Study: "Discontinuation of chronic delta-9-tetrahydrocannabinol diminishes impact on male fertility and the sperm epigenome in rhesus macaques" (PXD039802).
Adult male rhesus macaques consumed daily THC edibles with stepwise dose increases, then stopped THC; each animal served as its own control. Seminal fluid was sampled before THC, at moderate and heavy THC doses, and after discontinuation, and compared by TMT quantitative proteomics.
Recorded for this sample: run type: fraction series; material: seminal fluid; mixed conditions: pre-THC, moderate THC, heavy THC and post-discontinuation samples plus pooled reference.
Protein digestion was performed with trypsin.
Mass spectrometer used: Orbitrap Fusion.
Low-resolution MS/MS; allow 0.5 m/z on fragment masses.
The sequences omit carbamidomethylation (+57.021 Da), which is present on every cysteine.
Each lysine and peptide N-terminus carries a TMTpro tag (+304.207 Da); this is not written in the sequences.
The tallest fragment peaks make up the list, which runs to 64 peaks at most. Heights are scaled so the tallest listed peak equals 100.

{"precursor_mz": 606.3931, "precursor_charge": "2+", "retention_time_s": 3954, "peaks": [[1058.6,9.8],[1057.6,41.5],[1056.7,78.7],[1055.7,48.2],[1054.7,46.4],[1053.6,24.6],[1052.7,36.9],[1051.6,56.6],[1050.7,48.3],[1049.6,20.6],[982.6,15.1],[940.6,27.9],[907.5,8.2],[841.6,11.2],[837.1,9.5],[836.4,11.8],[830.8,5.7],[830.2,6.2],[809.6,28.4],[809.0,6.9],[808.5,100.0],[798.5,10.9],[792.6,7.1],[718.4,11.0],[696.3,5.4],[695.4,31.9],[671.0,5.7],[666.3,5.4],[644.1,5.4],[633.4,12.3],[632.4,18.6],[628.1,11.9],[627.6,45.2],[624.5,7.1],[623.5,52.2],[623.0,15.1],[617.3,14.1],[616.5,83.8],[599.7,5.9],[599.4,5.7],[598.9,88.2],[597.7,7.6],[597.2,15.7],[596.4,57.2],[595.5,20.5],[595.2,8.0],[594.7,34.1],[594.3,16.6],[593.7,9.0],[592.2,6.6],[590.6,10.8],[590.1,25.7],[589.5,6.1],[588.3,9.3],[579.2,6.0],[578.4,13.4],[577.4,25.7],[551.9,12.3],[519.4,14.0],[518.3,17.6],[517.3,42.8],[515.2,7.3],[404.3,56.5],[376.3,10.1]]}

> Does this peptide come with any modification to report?
No.

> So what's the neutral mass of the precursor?
1210.772 Da [(m/z − 1.00728) × 2].

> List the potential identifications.
VLVPQVPR
Probability: 0.99

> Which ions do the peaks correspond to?
376.3 a1; 404.3 b1; 517.3 b2; 518.3 b2 iso1; 588.3 a3; 596.4 y5; 597.2 y5 iso1; 599.4 b3-NH3; 616.5 b3; 617.3 b3 iso1; 695.4 y6; 696.3 y6 iso1; 808.5 y7; 841.6 b5; 940.6 b6

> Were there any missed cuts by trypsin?
Zero missed sites.

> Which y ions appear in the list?
y5, y6 and y7.

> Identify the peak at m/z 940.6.
It is b6 at m/z 940.6: the first 6 residues (VLVPQV), charge 1+.

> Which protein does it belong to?
Alpha-1,6-mannosyl-glycoprotein 2-beta-N-acetylglucosaminyltransferase (MGAT2, G7MXP7), residues 364 to 371.